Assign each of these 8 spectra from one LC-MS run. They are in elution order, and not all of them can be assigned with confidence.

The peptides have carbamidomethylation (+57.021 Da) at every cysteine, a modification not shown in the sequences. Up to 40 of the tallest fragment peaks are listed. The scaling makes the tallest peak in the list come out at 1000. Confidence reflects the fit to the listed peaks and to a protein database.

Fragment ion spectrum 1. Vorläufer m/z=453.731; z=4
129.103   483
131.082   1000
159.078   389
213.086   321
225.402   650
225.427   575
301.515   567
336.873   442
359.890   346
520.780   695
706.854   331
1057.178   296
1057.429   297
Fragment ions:
y13^2+	520.780
y16^2+ +DEK	706.854
b2 +SA	159.078
y1-H2O	129.103
a2	131.082
Candidate peptides:
1. SAGSPDEKPAGGRGAGAAGAK: 60%
2. something unlisted: 40%

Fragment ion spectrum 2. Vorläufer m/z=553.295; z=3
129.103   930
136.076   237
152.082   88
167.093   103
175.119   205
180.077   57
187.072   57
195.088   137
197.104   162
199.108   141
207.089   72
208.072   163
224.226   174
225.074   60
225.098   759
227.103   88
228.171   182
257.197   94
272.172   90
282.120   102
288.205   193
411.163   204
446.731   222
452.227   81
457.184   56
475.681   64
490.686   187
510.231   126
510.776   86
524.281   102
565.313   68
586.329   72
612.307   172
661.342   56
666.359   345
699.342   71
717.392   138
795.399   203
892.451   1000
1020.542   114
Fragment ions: no ion series assigned
Candidate peptides: not identified

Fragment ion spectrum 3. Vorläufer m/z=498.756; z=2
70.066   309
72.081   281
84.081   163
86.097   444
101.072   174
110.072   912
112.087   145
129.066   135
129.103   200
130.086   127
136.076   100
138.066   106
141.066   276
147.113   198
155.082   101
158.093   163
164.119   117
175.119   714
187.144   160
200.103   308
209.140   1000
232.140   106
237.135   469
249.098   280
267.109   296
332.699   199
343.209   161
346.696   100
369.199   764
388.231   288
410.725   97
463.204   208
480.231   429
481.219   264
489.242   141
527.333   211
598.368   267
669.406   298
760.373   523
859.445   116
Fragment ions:
y1 +R	175.119
y4 +GGV	388.231
y7 +WAD	760.373
y8 +V	859.445
b2 +HV	237.135
y1-NH3	158.093
a2	209.140
immonium V	72.081
immonium H	110.072
immonium R-NH3	112.087
Candidate peptides:
1. HVWADGGVR: 80%
2. something unlisted: 20%
Likely interfering peptide: GAAQAAALPAR, charge 2, m/z 498.78; its peaks: b2 129.066, b3 200.103, y3 343.209, y5 527.333, y6 598.368, y7 669.406

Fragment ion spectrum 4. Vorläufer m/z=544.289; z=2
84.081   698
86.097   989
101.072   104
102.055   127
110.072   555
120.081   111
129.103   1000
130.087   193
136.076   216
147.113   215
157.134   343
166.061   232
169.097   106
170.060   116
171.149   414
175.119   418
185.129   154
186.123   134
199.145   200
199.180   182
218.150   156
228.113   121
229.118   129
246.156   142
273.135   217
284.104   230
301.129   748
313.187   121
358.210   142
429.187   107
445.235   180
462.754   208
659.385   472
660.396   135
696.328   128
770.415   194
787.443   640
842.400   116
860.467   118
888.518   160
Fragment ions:
y1 +R	175.119
y6	659.385
y7 +Q	787.443
y8^2+ +H	462.754
b2 +YH	301.129
b3 +Q	429.187
y7-NH3	770.415
a2	273.135
immonium L/I	86.097
immonium Q	101.072
immonium H	110.072
immonium Y	136.076
Candidate peptides:
1. YHQGSINLR: 75%
2. something unlisted: 25%

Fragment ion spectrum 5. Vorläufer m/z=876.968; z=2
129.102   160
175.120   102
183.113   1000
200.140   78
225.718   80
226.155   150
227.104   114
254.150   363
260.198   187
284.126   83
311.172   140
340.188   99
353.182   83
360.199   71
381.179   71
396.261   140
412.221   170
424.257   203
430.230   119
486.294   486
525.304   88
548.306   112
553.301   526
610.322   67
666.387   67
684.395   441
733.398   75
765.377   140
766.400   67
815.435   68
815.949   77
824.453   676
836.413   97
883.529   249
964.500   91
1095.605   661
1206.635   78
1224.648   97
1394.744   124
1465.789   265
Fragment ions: no ion series assigned
Candidate peptides: unassigned

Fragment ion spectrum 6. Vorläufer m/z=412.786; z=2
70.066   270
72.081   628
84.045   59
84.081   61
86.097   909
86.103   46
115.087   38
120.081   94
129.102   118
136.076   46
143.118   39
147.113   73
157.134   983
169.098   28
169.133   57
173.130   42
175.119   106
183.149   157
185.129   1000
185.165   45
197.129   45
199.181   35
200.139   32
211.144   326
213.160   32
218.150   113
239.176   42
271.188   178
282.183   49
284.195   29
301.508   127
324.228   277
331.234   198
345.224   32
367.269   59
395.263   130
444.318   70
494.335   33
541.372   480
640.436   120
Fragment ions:
y1 +K	147.113
y2 +A	218.150
y3 +L	331.234
y4 +L	444.318
y5 +P	541.372
y5^2+	271.188
y6 +V	640.436
b2 +AL	185.129
b3 +V	284.195
b5 +PL	494.335
y1-H2O	129.102
y2-H2O	200.139
a2	157.134
int VP-CO	169.133
int PL-CO	183.149
int LV-CO	185.165
int VP	197.129
int PL	211.144
int LV	213.160
int PLL	324.228
int PLLA	395.263
immonium P	70.066
immonium V	72.081
immonium K-NH3	84.081
immonium L/I	86.097
Candidate peptides:
1. ALVPLLAK: 90%
Mods: none | Bonds covered: 6 of 7

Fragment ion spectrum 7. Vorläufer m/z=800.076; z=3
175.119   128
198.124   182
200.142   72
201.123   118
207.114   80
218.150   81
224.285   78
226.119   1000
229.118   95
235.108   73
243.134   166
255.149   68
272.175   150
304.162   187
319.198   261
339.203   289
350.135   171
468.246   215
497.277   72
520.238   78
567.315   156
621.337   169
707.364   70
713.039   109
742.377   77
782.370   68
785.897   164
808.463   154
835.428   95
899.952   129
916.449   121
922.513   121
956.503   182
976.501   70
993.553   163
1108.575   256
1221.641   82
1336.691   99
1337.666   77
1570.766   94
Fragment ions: no ion series assigned
Candidate peptides: not identified

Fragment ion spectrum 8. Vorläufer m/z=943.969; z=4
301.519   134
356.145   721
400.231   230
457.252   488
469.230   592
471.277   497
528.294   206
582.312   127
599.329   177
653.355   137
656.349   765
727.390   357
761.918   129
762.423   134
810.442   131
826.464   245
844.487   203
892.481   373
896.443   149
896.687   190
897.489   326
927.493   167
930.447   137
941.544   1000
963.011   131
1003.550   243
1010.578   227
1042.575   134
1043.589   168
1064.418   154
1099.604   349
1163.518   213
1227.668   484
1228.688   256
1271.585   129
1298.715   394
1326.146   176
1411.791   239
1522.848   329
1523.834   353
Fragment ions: no ion series assigned
Candidate peptides: unidentified

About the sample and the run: Taxon: Streptomyces peucetius subsp. caesius. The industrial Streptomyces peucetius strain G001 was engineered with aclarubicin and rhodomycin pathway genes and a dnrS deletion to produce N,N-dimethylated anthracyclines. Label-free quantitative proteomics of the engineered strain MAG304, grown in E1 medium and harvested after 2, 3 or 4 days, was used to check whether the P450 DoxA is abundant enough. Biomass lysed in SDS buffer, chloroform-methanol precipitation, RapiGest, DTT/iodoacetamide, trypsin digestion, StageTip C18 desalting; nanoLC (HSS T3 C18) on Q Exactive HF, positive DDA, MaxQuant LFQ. The peptides come from proteins digested with trypsin. Spectra from Q Exactive HF, fragmentation method HCD.